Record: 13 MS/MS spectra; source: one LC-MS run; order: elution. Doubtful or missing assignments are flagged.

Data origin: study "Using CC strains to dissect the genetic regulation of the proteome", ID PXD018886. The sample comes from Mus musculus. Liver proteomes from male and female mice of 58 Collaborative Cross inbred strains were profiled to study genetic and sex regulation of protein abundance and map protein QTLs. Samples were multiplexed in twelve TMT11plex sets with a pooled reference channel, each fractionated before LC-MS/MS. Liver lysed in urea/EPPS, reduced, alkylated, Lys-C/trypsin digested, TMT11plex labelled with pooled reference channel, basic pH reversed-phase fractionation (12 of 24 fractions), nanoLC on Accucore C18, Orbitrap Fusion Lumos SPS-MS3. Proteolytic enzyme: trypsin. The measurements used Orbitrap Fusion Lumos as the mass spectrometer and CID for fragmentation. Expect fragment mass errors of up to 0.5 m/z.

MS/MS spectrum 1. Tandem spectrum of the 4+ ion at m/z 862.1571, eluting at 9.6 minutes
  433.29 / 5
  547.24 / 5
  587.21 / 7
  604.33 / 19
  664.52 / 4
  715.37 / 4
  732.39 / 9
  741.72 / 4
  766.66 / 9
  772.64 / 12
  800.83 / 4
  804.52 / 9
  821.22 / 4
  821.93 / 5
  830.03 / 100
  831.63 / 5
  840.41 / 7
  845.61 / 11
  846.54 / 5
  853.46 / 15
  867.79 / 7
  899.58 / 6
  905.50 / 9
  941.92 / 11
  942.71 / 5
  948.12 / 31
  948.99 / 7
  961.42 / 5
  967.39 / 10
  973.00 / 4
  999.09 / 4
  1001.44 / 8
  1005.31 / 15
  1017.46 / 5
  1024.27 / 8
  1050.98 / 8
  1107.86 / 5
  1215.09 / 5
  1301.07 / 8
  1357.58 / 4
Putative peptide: C(cam)NVSNTHTSHC(cam)LASGEVM(ox)VNTLGDLQGNGK(tmt)
Match probability: 90%
Other possibilities: none close
Labelled peaks: 433.29 = y2, 604.33 = y4, 715.37 = y5-NH3, 732.39 = y5, 741.72 = b13(2+), 772.64 = b21(3+), 804.52 = b22-H2O(3+) or b15-H2O(2+), 845.61 = y6, 846.54 = y6+i, 905.50 = b25(3+), 948.12 = b26(3+), 967.39 = b27(3+), 1005.31 = b28(3+), 1017.46 = y8, 1050.98 = b19(2+), 1107.86 = b20(2+), 1215.09 = b22(2+), 1301.07 = b24(2+), 1357.58 = b25(2+)

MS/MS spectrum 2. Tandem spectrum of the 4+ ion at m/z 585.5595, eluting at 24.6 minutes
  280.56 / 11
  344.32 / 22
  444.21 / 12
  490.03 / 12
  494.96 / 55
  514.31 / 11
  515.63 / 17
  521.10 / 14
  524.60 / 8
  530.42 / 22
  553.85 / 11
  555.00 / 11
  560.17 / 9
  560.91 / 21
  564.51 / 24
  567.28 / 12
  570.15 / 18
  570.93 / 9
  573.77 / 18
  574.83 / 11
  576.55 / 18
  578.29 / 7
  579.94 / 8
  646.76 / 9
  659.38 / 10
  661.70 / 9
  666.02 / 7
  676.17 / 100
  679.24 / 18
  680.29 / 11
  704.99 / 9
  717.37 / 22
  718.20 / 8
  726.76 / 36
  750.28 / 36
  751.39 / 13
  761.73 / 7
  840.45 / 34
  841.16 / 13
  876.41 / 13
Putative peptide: (tmt)-NPFAPDRPPETHADYLLR with an M+1 precursor
Match probability: 99%
Other possibilities: none close
Labelled peaks: 344.32 = b1, 444.21 = y7(2+), 490.03 = y12(3+), 494.96 = y8(2+), 514.31 = b7(2+), 530.42 = b12(3+), 560.91 = y14(3+), 564.51 = y4, 659.38 = b4, 666.02 = y17(3+), 676.17 = b10(2+), 679.24 = y5, 717.37 = b11-H2O(2+), 726.76 = b11(2+), 750.28 = y6, 751.39 = y6+i, 840.45 = y14(2+), 876.41 = y15(2+)

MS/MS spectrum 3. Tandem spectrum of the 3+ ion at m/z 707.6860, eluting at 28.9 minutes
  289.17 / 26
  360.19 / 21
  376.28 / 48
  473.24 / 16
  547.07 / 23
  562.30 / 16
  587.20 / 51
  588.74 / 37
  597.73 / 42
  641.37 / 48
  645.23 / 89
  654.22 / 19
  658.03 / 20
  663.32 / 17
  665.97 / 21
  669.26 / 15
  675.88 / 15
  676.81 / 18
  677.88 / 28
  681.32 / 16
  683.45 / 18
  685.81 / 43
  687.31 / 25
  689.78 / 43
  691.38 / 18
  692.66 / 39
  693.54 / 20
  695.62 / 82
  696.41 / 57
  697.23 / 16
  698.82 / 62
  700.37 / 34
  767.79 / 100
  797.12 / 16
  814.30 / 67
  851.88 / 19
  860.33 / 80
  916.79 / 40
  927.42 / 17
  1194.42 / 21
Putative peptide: (tmt)-SGGMSEEDATLNLNAINR
Match probability: 90%
Other possibilities: none close
Labelled peaks: 289.17 = y2 or a1, 473.24 = y4, 547.07 = b9(2+), 562.30 = b4, 587.20 = y5, 588.74 = b10-H2O(2+), 597.73 = b10(2+), 645.23 = b11-H2O(2+), 654.22 = b11(2+), 663.32 = y12-H2O(2+), 700.37 = y6, 767.79 = b13(2+), 814.30 = y7, 860.33 = b15(2+), 916.79 = b16(2+), 927.42 = y8, 1194.42 = b10

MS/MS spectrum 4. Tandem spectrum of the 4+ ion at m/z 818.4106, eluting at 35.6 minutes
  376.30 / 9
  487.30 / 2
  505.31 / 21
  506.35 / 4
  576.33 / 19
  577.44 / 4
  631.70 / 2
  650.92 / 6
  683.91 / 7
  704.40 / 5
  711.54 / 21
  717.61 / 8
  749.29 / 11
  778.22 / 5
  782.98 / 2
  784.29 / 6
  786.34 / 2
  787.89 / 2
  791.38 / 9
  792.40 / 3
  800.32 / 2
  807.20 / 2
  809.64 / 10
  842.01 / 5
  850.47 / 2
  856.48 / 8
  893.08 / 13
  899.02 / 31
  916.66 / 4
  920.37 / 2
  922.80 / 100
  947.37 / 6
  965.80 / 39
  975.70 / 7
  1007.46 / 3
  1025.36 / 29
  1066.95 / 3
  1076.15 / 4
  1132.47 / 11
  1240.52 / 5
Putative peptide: (tmt)-EDHVIISDSHC(cam)C(cam)PLGVTLSESQAEK(tmt) with an M+1 precursor
Match probability: 99%
Other possibilities: none close
Labelled peaks: 376.30 = y1, 487.30 = y2-H2O, 505.31 = y2, 506.35 = y2+i, 576.33 = y3, 577.44 = y3+i, 704.40 = y4, 711.54 = y17(3+) or b17-H2O(3+), 717.61 = b17(3+), 791.38 = y5, 792.40 = y5+i, 842.01 = b12(2+), 856.48 = b21(3+), 893.08 = b22-H2O(3+) or b22-NH3(3+), 899.02 = b22(3+), 920.37 = y6, 922.80 = b23(3+), 965.80 = b24(3+), 975.70 = b15(2+), 1007.46 = y7, 1025.36 = b16(2+), 1132.47 = b18(2+)

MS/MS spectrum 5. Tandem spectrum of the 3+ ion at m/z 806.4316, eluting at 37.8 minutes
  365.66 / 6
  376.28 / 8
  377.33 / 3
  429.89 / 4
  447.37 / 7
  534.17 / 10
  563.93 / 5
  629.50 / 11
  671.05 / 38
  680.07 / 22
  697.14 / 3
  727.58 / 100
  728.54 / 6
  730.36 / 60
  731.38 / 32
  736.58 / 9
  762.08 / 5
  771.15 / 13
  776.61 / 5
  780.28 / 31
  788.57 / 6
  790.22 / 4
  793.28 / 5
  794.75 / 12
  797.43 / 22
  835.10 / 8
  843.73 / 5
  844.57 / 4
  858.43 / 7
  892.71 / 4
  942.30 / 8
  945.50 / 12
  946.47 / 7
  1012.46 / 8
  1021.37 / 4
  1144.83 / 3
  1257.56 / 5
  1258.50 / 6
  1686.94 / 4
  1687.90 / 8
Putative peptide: (tmt)-ANGDYSGSYLTLSQPVSAK(tmt) with an M+1 precursor
Match probability: 98%
Other possibilities: none close
Labelled peaks: 365.66 = y5(2+), 376.28 = y1, 429.89 = y6(2+), 447.37 = y2, 534.17 = y3, 563.93 = b9-H2O(2+), 629.50 = b10(2+), 671.05 = b11-H2O(2+), 680.07 = b11(2+), 727.58 = b12-H2O(2+), 730.36 = y5, 731.38 = y5+i, 736.58 = b12(2+), 762.08 = y12(2+), 771.15 = b13-H2O(2+), 780.28 = b13(2+), 790.22 = y13(2+), 835.10 = b14-H2O(2+), 843.73 = b14(2+), 858.43 = y6, 892.71 = b15(2+), 942.30 = b16(2+), 945.50 = y7, 946.47 = y7+i, 1012.46 = b18-H2O(2+) or b18-NH3(2+), 1257.56 = b10, 1686.94 = b14

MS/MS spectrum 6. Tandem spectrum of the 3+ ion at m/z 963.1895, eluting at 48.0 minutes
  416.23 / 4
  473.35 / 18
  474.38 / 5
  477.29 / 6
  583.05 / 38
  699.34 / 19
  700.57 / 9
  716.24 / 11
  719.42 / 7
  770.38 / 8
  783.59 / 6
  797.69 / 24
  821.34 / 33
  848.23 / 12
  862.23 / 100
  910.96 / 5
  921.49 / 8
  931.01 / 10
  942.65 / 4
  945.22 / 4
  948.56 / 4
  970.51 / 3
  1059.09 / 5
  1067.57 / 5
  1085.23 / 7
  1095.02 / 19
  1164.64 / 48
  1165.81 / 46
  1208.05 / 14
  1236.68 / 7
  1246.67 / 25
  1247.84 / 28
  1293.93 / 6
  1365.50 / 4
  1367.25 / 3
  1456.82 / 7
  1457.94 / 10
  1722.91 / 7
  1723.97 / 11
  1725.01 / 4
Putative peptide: (tmt)-ADTTTPTTIDPIHEPPSLAPEPK(tmt) with an M+1 precursor
Match probability: 99%
Other possibilities: none close
Labelled peaks: 416.23 = b2, 473.35 = y2, 474.38 = y2+i, 583.05 = y9(2+), 699.34 = y4, 716.24 = y11(2+), 719.42 = b5, 770.38 = y5, 797.69 = b13(2+), 821.34 = y13(2+), 862.23 = b14(2+), 910.96 = b15(2+), 970.51 = y7, 1059.09 = b18(2+), 1067.57 = y8, 1095.02 = b19(2+), 1164.64 = y9, 1208.05 = b21(2+), 1246.67 = b10, 1456.82 = b12, 1722.91 = b14

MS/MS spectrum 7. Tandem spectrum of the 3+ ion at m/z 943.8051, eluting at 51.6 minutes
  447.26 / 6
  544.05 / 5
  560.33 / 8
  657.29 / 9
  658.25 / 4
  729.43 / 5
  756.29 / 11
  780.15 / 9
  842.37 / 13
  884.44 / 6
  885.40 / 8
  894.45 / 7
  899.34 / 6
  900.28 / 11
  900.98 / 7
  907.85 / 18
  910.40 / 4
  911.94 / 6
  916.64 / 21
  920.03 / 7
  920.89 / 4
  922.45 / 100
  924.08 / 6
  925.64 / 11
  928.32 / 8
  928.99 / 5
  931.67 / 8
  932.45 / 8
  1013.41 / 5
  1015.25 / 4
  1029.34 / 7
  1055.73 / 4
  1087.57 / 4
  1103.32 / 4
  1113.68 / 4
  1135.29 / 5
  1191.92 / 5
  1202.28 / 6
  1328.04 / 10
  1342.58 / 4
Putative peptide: (tmt)-ENALVQMADASQAQLAM(ox)NHLSGQR with an M+1 precursor
Match probability: 65%
Other possibilities: (tmt)-ENALVQM(ox)ADASQAQLAMNHLSGQR with an M+1 precursor (prob. 20%)
Labelled peaks, assuming the first: 447.26 = y4, 560.33 = y5, 657.29 = b4, 658.25 = b4+i, 756.29 = b5, 780.15 = b13(2+) or y22-H2O(3+), 884.44 = b6, 900.28 = b15(2+), 907.85 = y17(2+), 1029.34 = y9, 1135.29 = b19(2+), 1328.04 = b23(2+), 1342.58 = b11-NH3

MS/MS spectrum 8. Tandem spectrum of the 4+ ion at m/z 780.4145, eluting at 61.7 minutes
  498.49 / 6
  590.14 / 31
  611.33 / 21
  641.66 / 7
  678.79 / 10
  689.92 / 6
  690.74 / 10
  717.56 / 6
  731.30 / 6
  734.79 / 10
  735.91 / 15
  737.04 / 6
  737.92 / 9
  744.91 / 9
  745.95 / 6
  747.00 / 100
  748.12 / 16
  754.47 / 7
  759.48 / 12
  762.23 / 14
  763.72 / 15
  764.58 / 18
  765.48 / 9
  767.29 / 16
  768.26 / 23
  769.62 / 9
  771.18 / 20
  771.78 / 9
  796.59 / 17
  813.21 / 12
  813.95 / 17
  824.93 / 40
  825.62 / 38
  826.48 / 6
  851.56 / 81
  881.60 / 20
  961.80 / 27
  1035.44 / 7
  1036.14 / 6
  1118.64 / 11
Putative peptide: (tmt)-DSASPSTSSFC(cam)LGVPVATSSHVPIQK(tmt) with an M+1 precursor
Match probability: 90%
Other possibilities: none close
Labelled peaks: 590.14 = b4, 747.00 = y12(2+), 763.72 = b13(2+), 796.59 = y13(2+), 813.21 = b14(2+) or y5, 824.93 = y14(2+), 881.60 = y15(2+), 961.80 = y16(2+), 1035.44 = y17(2+)

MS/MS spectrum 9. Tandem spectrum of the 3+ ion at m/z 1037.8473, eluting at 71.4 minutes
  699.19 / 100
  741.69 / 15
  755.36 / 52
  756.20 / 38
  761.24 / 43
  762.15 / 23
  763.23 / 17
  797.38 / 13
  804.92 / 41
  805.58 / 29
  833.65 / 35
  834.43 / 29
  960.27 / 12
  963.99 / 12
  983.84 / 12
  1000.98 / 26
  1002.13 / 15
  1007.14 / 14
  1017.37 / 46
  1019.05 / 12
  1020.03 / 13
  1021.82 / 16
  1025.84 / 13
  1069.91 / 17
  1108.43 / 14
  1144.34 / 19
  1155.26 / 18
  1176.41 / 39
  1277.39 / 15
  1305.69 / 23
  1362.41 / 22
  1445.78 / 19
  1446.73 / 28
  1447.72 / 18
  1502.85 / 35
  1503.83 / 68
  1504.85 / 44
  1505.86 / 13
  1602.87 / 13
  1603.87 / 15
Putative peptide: (tmt)-QC(cam)QDPTGHQDLVGPYSTTVFFISQR with an M+1 precursor
Match probability: 90%
Other possibilities: none close
Labelled peaks: 699.19 = y18(3+) or b10(2+), 755.36 = b11(2+), 761.24 = b4, 762.15 = b4+i, 797.38 = y6, 804.92 = b12(2+), 833.65 = b13(2+), 1007.14 = b16(2+), 1108.43 = b18(2+), 1445.78 = y12, 1502.85 = y13

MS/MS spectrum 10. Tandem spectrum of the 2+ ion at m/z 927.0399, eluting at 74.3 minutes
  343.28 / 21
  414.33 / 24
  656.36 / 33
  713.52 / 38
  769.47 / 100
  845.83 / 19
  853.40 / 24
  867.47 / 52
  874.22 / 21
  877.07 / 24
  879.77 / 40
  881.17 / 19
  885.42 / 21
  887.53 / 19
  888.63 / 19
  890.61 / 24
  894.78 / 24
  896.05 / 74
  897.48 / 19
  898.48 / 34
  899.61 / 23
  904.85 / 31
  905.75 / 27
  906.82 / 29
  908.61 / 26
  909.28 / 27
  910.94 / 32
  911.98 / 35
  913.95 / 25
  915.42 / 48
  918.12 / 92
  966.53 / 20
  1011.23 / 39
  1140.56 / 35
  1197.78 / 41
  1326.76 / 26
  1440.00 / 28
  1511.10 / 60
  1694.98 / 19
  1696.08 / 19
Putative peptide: (tmt)-IALENQLEQLRPVT
Match probability: 99%
Other possibilities: none close
Labelled peaks: 343.28 = b1, 414.33 = b2, 656.36 = b4, 713.52 = y6, 769.47 = b11(2+), 867.47 = b13(2+), 898.48 = b6, 899.61 = b6+i, 918.12 = precursor-H2O(2+), 1140.56 = b8, 1197.78 = y10, 1326.76 = y11, 1440.00 = y12, 1511.10 = y13

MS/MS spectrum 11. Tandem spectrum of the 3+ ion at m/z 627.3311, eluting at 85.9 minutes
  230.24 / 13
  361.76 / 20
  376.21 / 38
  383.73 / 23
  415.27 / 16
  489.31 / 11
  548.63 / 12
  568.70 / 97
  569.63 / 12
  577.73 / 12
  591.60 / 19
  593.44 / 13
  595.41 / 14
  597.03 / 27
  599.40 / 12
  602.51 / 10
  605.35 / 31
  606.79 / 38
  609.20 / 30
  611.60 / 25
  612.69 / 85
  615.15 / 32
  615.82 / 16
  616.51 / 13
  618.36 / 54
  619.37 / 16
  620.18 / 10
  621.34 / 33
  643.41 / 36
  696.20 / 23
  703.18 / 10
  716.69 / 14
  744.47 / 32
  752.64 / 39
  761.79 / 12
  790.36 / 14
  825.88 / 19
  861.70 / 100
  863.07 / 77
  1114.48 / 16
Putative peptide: unidentified

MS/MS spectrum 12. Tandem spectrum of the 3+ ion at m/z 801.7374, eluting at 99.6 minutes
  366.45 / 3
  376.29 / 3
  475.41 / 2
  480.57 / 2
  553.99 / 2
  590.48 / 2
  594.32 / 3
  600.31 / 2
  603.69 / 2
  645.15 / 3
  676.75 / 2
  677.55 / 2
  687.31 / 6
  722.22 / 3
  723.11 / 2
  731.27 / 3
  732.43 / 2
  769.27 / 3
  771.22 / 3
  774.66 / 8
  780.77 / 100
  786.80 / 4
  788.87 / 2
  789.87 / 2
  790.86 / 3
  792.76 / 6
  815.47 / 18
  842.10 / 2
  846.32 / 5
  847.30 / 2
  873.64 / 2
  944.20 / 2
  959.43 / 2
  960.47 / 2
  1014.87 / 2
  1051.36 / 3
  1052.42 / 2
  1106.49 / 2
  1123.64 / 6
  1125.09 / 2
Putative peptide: (tmt)-YDVDTLDM(ox)VFLDHW(diox)K(tmt)
Match probability: 40%
Other possibilities: none close
Labelled peaks: 376.29 = y1, 722.22 = b4, 731.27 = y3, 732.43 = y3+i, 790.86 = y10(2+), 846.32 = y4, 847.30 = y4+i, 959.43 = y5, 1051.36 = b7, 1052.42 = b7+i, 1106.49 = y6

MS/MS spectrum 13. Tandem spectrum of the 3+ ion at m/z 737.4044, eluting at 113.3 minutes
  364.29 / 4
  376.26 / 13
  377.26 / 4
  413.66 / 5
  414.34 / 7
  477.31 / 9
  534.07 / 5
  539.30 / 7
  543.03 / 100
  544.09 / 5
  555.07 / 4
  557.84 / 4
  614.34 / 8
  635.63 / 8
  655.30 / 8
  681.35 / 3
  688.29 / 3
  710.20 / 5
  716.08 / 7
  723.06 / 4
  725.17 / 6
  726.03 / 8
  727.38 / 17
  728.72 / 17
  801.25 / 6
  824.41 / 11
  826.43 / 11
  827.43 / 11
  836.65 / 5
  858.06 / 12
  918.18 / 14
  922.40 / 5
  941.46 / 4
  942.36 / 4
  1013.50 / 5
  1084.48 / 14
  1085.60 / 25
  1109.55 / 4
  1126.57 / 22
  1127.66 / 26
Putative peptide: (tmt)-SILALVDGQPWDM(ox)YK(tmt)
Match probability: 99%
Other possibilities: none close
Labelled peaks: 376.26 = y1, 377.26 = y1+i, 539.30 = y2, 543.03 = y6(2+), 614.34 = b4, 635.63 = y8(2+), 727.38 = b5, 801.25 = y4, 826.43 = b6, 827.43 = b13-H2O(2+), 918.18 = b14(2+), 941.46 = b7, 1084.48 = y6, 1109.55 = b9-NH3, 1126.57 = b9